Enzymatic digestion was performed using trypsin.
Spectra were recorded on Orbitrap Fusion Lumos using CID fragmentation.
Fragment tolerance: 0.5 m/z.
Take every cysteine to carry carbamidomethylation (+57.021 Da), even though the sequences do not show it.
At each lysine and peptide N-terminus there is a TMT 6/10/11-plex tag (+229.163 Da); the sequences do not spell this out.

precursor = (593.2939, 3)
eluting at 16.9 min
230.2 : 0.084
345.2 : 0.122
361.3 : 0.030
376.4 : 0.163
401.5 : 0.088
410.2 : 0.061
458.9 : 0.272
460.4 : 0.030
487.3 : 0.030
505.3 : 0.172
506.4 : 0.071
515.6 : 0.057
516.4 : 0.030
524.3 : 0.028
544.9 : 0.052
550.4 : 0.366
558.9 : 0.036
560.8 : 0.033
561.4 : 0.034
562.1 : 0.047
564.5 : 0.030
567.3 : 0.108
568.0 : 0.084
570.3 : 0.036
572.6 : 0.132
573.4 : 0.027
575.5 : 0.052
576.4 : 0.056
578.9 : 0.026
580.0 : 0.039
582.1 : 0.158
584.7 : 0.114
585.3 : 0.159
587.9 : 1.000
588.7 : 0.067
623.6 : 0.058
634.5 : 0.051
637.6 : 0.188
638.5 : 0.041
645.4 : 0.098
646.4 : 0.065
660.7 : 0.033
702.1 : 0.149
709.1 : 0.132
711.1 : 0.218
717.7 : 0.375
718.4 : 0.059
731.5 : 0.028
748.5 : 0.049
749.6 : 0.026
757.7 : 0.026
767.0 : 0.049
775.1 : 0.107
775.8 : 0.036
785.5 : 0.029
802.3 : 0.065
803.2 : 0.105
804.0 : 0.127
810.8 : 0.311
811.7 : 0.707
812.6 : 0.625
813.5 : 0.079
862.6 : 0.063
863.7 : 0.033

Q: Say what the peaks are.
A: y1 +K = 376.4 | y2 +E = 505.3 | y3 +E = 634.5 | y4 +N = 748.5 | y5 +N = 862.6 | y7(2+) +RD = 567.3 | y10(2+) +NGE = 717.7 | b1 +D = 345.2 | b2(2+) +N = 230.2 | b4 +GE = 645.4 | b5(2+) +R = 401.5 | b6(2+) +D = 458.9 | b9(2+) +NNE = 637.6 | b10(2+) +E = 702.1 | y2-H2O = 487.3 | y2 M+1 = 506.4 | y4 M+1 = 749.6 | y5 M+1 = 863.7

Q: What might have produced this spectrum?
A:
  DNGERDNNEEK: 0.99

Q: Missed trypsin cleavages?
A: Number missed: 1, directly after R5.

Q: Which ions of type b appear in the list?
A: b1, b2, b4, b5, b6, b9 and b10.

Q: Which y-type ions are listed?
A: y1, y2, y3, y4, y5, y7 and y10.